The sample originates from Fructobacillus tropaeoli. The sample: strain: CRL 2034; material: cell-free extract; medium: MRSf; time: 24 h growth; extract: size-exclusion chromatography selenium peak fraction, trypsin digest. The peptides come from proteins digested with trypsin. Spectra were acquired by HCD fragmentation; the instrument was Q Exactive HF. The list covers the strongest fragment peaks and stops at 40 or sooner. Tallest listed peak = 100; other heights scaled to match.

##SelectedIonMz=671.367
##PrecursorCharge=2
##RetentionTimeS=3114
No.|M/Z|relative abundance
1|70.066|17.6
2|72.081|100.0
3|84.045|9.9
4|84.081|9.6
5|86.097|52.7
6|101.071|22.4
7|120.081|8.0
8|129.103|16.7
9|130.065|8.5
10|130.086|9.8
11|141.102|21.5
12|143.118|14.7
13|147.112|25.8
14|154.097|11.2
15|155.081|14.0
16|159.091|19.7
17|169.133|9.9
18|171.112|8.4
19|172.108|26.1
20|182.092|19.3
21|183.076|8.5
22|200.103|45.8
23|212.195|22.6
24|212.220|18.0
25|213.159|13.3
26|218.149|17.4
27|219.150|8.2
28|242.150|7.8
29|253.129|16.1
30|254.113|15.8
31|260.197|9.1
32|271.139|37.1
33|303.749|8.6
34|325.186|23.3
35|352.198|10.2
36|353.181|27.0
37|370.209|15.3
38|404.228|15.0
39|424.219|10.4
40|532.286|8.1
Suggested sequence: QAAVAQLQQWAK
Probability correct: 99%
Mods: none
Elemental formula: C60H96N18O17
Calculated mass: 1340.7201 Da
Backbone bonds with an ion: 7 of 11
Protein match: Uncharacterized protein (FTRO_0060870, A0A3F3HAF0)
Location: 26-37
Labelled peaks:
147.112  y1
218.149  y2
404.228  y3
532.286  y4
200.103  b2
271.139  b3
370.209  b4
129.103  y1-H2O
130.086  y1-NH3
182.092  b2-H2O
183.076  b2-NH3
253.129  b3-H2O
254.113  b3-NH3
352.198  b4-H2O
353.181  b4-NH3
424.219  b5-NH3
101.071  a1
172.108  a2
143.118  AV-CO internal
171.112  AV internal
242.150  QL internal
72.081  Imm-V
84.045  Imm-Q-NH3
84.081  Imm-K-NH3
86.097  Imm-L/I
159.091  Imm-W